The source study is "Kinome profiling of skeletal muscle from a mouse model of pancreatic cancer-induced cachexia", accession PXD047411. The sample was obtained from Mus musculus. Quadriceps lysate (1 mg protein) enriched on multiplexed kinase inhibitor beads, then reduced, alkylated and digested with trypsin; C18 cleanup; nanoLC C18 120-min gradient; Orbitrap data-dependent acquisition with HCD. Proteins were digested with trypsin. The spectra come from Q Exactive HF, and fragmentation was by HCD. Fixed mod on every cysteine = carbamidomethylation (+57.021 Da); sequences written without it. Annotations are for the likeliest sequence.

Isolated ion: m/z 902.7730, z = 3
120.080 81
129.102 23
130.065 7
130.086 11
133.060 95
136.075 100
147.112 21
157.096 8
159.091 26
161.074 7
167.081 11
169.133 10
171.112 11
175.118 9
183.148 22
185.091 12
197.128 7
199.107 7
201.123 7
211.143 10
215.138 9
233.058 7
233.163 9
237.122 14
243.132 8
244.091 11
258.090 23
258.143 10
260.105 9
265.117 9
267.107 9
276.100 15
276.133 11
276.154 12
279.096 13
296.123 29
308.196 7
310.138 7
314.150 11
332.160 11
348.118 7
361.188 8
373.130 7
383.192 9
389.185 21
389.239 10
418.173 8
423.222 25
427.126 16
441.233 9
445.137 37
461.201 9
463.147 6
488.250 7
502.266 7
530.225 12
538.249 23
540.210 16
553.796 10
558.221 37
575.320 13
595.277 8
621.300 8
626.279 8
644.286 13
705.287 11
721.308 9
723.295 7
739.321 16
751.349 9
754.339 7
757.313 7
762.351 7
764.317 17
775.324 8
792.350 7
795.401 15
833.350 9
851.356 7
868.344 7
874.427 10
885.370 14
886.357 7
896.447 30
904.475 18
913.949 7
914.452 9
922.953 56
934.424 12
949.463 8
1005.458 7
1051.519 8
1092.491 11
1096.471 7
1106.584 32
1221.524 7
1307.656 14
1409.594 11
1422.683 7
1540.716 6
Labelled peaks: 147.112 [y1+], 276.154 [y2+], 389.239 [y3+], 575.320 [y4+], 795.401 [y6+], 896.447 [y7+], 1106.584 [y9+], 553.796 [y9++], 1307.656 [y12+], 1422.683 [y13+], 874.427 [y16++], 922.953 [y17++], 276.100 [b3+], 389.185 [b4+], 488.250 [b5+], 129.102 [y1-H2O+], 130.086 [y1-NH3+], 258.143 [y2-H2O+], 913.949 [y17-H2O++], 258.090 [b3-H2O+], 361.188 [a4+], 308.196 [internal PPL], 314.150 [internal SML-H2O], 332.160 [internal SML], 423.222 [internal PPLD], 538.249 [internal PPLDN[Deamidated]], 136.075 [imm(Y)], 159.091 [imm(W)], 914.452 [y17-H2O++ isotope]
First choice: GSMLVSWTPPLDN[Deamidated]GGSPITGYWLEK
Probability correct: 0.98
Other candidates: none
Modifications: deamidation on N13
Formula: C124H184N28O38S
Precursor error: -2.8 ppm
Explained intensity: 38%
Cleavages seen: 14 of 24
From protein: Titin (Ttn, A2ASS6)
Position in protein: 17402-17426
Species: Mus musculus